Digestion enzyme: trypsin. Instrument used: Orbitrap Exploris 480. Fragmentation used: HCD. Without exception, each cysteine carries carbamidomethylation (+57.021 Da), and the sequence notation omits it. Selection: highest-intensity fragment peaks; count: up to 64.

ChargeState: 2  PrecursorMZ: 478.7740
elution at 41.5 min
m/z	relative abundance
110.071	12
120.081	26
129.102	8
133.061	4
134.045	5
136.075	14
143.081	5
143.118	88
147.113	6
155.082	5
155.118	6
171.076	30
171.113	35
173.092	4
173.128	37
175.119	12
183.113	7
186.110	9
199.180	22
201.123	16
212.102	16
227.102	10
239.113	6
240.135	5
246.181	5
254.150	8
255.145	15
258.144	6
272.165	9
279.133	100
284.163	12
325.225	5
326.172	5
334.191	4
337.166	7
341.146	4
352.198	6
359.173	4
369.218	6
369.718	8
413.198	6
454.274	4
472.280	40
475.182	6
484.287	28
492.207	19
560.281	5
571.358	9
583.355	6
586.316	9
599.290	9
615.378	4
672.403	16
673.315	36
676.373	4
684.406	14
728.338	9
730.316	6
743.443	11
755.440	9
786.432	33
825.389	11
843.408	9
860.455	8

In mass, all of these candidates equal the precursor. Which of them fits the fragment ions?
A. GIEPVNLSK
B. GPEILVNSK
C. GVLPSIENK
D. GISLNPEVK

D; GISLNPEVK. Series b and y, matched ions: 3 for A, 2 for B, 2 for C and 7 for D.

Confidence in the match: almost certain
Assigned peaks:
y1	147.11
y2	246.18
y4	472.28
y5	586.32
y7	786.43
b2	171.11
b3	258.14
y1-H2O	129.10
y4-H2O	454.27
b3-H2O	240.14
a2	143.12
internal-PEV	326.17
internal-NPE	341.15